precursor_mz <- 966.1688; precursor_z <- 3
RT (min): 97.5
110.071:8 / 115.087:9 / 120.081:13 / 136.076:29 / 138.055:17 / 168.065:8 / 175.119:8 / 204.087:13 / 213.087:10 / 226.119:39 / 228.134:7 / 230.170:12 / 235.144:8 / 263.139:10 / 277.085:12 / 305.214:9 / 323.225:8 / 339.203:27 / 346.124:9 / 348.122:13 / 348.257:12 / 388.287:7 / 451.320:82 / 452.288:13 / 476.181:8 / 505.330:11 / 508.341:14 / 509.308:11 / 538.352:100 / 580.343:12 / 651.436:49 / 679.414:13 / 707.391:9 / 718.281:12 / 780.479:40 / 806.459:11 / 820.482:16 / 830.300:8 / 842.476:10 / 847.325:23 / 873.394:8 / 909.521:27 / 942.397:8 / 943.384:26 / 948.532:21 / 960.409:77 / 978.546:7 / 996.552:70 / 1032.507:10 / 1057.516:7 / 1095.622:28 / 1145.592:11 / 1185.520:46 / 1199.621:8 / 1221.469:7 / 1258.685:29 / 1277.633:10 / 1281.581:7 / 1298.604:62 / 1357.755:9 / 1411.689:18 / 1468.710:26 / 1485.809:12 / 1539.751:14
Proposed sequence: M[Oxidation]EAQGNAELPQLLGAVYVSEELSK[TMTpro], secure
Chemical formula: C120[13C]7H207N29[15N]2O43S
Calculated mass: 2895.4860 Da
Mass error: -0.5 ppm
Explained intensity: 78%
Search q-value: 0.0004
From protein: A-kinase anchor protein 12 (Akap12, Q5QD51)
Residues: 843-866
Taxon: Rattus norvegicus
Precursor neutral mass: 2895.485 Da
Peak labels:
110.071:8 = none / 115.087:9 = none / 120.081:13 = none / 136.076:29 = imm(Y) / 138.055:17 = none / 168.065:8 = none / 175.119:8 = none / 204.087:13 = none / 213.087:10 = b2-CH4SO / 226.119:39 = int PQ / 228.134:7 = int GAV / 230.170:12 = none / 235.144:8 = int VY-CO / 263.139:10 = int VY / 277.085:12 = b2 / 305.214:9 = intact tag / 323.225:8 = none / 339.203:27 = int LPQ / 346.124:9 = int SEE / 348.122:13 = b3 / 348.257:12 = none / 388.287:7 = none / 451.320:82 = y1 / 452.288:13 = int LPQL / 476.181:8 = b4 / 505.330:11 = none / 508.341:14 = none / 509.308:11 = int PQLLG / 538.352:100 = y2 / 580.343:12 = int PQLLGA / 651.436:49 = y3 / 679.414:13 = none / 707.391:9 = none / 718.281:12 = b7 / 780.479:40 = y4 / 806.459:11 = none / 820.482:16 = none / 830.300:8 = b8-NH3 / 842.476:10 = none / 847.325:23 = b8 / 873.394:8 = none / 909.521:27 = y5 / 942.397:8 = b9-H2O / 943.384:26 = b9-NH3 / 948.532:21 = none / 960.409:77 = b9 / 978.546:7 = y6-H2O / 996.552:70 = y6 / 1032.507:10 = none / 1057.516:7 = none / 1095.622:28 = y7 / 1145.592:11 = none / 1185.520:46 = b11 / 1199.621:8 = none / 1221.469:7 = none / 1258.685:29 = y8 / 1277.633:10 = none / 1281.581:7 = b12-NH3 / 1298.604:62 = b12 / 1357.755:9 = y9 / 1411.689:18 = b13 / 1468.710:26 = b14 / 1485.809:12 = y11 / 1539.751:14 = b15

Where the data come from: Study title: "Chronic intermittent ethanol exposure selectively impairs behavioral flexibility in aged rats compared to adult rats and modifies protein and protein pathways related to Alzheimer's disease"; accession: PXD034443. Organism of origin: Rattus norvegicus. Experimental condition: material: hippocampus; time: young adult (8 weeks old at start); tmt mix: ethanol gavage and water gavage rats; fraction: 18. For digestion, trypsin was used. MS instrument: Q Exactive HF.